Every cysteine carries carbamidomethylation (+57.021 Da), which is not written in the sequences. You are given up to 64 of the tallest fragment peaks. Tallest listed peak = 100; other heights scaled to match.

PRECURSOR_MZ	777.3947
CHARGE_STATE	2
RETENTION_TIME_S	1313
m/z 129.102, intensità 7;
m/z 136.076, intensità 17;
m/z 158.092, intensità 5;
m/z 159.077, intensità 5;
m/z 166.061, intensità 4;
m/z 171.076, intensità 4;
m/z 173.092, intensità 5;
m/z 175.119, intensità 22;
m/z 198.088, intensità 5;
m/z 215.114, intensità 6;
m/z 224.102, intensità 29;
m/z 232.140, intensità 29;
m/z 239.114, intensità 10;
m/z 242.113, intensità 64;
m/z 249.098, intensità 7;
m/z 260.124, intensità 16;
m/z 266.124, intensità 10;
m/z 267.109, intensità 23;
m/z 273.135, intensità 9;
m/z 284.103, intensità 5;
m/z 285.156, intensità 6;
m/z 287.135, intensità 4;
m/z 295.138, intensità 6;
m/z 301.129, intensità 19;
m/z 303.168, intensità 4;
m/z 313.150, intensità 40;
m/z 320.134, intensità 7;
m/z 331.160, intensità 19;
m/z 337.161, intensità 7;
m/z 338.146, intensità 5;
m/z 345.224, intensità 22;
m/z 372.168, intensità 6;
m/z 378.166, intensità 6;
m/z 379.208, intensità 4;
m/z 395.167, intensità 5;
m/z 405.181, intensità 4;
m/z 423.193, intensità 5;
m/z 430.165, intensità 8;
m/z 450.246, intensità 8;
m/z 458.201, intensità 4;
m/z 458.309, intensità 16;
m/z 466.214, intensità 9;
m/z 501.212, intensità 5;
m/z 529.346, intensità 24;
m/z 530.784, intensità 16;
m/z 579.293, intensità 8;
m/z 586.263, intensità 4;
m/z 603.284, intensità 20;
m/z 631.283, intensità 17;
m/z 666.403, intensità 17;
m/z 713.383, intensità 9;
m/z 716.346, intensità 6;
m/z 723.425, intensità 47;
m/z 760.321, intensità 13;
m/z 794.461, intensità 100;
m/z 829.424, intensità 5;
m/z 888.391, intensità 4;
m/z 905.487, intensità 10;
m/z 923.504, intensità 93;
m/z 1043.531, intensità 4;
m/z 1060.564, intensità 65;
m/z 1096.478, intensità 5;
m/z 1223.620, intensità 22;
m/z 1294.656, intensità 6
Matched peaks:
y1 +R: 175.119
y2 +G: 232.140
y3 +I: 345.224
y4 +I: 458.309
y5 +A: 529.346
y6 +H: 666.403
y7 +G: 723.425
y8 +A: 794.461
y9 +E: 923.504
y10 +H: 1060.564
y10 2+: 530.784
y11 +Y: 1223.620
y12 +A: 1294.656
b2 +AS: 159.077
b3 +T: 260.124
b4 +A: 331.160
b6 +YH: 631.283
b7 +E: 760.321
b9 +AG: 888.391
b11 +HA: 1096.478
y1-NH3: 158.092
y2-NH3: 215.114
y9-H2O: 905.487
y10-NH3: 1043.531
b3-H2O: 242.113
b4-H2O: 313.150
a4: 303.168
a6: 603.284
internal TA: 173.092
internal HE-CO: 239.114
internal HE-H2O: 249.098
internal AGH: 266.124
internal HE: 267.109
internal YH-CO: 273.135
internal YH: 301.129
internal HEA-H2O: 320.134
internal AGHA: 337.161
internal HEA: 338.146
internal AYH: 372.168
internal GHAI: 379.208
internal HEAG: 395.167
internal AYHE: 501.212
immonium Y: 136.076
Suggested sequence: ASTAYHEAGHAIIGR [0.99]
Modifications: none
Chemical formula: C67H104N22O21
Error: +0.1 ppm
Share of listed intensity explained: 85%
Protein: ATP-dependent zinc metalloprotease FtsH (ftsH, B4F2B3)
Species: Proteus mirabilis

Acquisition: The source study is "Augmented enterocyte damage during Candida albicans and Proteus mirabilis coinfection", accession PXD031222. The study covers Candida albicans and Proteus mirabilis HI4320. Sample details: strain: HI4320; medium: KBM cell culture medium; treatment: none (unconditioned medium); time: 5 h. The proteins were cleaved with trypsin. The mass spectrometer was Q Exactive HF.